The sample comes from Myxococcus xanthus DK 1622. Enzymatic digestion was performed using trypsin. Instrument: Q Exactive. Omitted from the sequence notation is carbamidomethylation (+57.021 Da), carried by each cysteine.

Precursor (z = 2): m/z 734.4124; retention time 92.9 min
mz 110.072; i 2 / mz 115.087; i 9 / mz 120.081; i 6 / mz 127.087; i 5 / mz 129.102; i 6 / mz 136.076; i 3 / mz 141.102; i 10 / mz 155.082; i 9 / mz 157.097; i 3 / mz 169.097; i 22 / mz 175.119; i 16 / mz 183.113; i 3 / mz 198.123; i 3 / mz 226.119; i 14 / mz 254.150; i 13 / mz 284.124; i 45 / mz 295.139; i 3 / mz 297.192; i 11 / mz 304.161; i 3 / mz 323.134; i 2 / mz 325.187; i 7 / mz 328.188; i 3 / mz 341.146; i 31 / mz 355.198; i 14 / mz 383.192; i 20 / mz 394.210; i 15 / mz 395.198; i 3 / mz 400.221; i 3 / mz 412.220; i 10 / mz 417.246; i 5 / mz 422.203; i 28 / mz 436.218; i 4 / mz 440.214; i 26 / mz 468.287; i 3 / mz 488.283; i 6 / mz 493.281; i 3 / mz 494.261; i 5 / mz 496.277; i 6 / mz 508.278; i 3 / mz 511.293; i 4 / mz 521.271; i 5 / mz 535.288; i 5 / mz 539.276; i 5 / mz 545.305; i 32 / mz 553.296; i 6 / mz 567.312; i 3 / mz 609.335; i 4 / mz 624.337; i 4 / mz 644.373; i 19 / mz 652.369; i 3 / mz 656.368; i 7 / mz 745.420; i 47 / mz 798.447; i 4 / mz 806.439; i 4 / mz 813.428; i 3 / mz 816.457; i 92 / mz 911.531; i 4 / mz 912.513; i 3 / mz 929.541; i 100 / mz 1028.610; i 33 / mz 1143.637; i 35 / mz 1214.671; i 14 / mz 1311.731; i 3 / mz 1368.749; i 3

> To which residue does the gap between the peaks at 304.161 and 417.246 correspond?
Delta = 113.085; match: leucine or isoleucine (L/I) (residue mass 113.084).

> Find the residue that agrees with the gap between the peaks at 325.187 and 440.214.
Taking the difference yields 115.027, in agreement with aspartate (D), residue mass 115.027.

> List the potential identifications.
  VGPADVLATVGALER (high, 99%)

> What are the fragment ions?
127.087 int. GP-CO | 129.102 a2 | 141.102 int. PA-CO | 155.082 int. GP | 157.097 b2 | 169.097 int. PA | 175.119 y1 | 226.119 int. GPA | 254.150 b3 | 284.124 int. PAD | 297.192 a4 | 304.161 y2 | 325.187 b4 | 328.188 int. DVL | 341.146 int. GPAD | 383.192 int. PADV | 400.221 y3-NH3 | 412.220 a5 | 417.246 y3 | 422.203 b5-H2O | 440.214 b5 | 488.283 y4 | 496.277 int. PADVL | 521.271 b6-H2O | 545.305 y5 | 567.312 int. PADVLA | 644.373 y6 | 652.369 b7 | 656.368 y13++ | 745.420 y7 | 798.447 y8-H2O | 806.439 b9-H2O | 816.457 y8 | 911.531 y9-H2O | 912.513 y9-NH3 | 929.541 y9 | 1028.610 y10 | 1143.637 y11 | 1214.671 y12 | 1311.731 y13 | 1368.749 y14

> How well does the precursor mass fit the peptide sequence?
Calc. m/z 734.4119, error +0.6 ppm.

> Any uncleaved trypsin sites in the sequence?
Missed sites: 0.